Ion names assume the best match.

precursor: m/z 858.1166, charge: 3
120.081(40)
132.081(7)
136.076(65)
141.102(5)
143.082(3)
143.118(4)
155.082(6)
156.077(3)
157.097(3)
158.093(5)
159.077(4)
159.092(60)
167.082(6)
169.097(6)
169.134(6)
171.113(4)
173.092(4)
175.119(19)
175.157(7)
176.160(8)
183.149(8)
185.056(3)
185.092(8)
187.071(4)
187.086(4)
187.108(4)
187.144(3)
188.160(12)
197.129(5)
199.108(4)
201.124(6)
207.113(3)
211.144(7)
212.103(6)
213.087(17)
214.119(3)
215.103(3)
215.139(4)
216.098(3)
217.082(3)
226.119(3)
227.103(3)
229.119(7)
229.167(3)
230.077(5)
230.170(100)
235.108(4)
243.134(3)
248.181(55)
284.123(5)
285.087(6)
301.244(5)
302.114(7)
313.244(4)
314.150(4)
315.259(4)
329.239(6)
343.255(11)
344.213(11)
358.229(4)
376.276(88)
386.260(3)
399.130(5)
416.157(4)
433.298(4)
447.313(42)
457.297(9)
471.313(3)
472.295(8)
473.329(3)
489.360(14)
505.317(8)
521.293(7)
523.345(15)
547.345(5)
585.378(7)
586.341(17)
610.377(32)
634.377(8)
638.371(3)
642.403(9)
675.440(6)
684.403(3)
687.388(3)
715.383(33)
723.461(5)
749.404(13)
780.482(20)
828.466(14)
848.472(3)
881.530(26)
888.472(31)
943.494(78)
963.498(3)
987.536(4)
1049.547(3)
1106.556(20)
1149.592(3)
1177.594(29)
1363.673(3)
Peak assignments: {"y1": 376.276, "y2": 447.313, "y3": 610.377, "y4": 723.461, "y5": 780.482, "y6": 881.530, "b1": 344.213, "b2": 457.297, "b3": 586.341, "b4": 715.383, "b5": 828.466, "b6": 943.494, "b7": 1106.556, "b8": 1177.594, "b9": 1363.673, "a4": 687.388, "a8": 1149.592, "internal GL-28": 143.118, "internal TG": 159.077, "internal GL": 171.113, "internal VT": 201.124, "internal YA-28": 207.113, "internal NV": 214.119, "internal IE-28": 215.139, "internal LD": 229.119, "internal DN": 230.077, "internal YA": 235.108, "internal IE": 243.134, "internal WD": 302.114, "internal WDN": 416.157, "immonium Y": 136.076, "immonium W": 159.092, "whole tag": 230.170}
Call: [+229.1629]-NIEELDYAWDNVTGLYAK[+229.1629] (99%)
Modified residues: a TMT 6/10/11-plex tag on the N-terminus and a TMT 6/10/11-plex tag on K18 | Molecular formula: C112[13C]8H180N24[15N]2O36 | Calculated monoisotopic mass: 2571.3263 Da | Mass error: +0.7 ppm

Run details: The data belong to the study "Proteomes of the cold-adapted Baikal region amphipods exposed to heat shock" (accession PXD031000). Recorded for this sample: organism: Eulimnogammarus verrucosus; material: whole body; mixed conditions: heat shock (24.6 °C, 24 h), control 6 °C before and after exposition, pooled reference. Digestion of the proteins employed trypsin. Instrument for these spectra: Q Exactive. Fragments with a clear isotope pattern were recalculated as singly charged ions.